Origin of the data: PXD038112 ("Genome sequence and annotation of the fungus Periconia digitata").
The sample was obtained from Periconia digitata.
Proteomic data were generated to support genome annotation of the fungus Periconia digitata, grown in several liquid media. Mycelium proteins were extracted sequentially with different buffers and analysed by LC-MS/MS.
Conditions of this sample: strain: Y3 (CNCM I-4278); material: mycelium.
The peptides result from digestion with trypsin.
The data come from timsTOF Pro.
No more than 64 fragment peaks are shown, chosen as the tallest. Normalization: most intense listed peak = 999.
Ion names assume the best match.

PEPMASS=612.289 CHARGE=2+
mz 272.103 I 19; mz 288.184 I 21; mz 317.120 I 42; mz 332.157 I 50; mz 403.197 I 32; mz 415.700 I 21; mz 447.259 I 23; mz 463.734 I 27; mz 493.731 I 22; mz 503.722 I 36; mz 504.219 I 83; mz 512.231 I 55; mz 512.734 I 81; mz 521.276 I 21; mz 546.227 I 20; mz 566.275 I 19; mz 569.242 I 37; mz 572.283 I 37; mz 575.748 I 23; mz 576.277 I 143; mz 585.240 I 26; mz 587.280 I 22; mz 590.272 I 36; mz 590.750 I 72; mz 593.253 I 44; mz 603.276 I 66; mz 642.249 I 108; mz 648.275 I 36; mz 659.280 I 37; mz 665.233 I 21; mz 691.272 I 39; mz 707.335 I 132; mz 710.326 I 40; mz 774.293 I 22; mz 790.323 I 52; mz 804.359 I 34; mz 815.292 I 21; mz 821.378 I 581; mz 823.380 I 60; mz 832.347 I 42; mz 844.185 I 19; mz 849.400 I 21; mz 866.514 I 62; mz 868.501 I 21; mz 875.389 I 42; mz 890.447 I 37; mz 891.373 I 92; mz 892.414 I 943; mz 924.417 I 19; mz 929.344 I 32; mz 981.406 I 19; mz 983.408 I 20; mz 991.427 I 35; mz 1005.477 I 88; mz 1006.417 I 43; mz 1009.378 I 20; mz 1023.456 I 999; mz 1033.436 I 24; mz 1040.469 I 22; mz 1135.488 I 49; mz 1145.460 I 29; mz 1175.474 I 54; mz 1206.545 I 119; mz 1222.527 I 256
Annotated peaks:
- 447.26: y4
- 707.34: y6 +ME
- 821.38: y7 +N
- 892.41: y8 +A
- 1023.46: y9 +M
- 512.23: y9^2
- 403.20: b4
- 648.28: b6 +NM
- 891.37: b8 +EN
- 804.36: y7-NH3
- 875.39: y8-NH3
- 503.72: y9-NH3^2
Leading candidate: SIMANMENVSK
Confidence in the match: 99%
Other candidates: none close
Modified residues: none | Formula: C49H86N14O18S2 | Monoisotopic mass: 1222.5686 Da | Intensity explained: 56%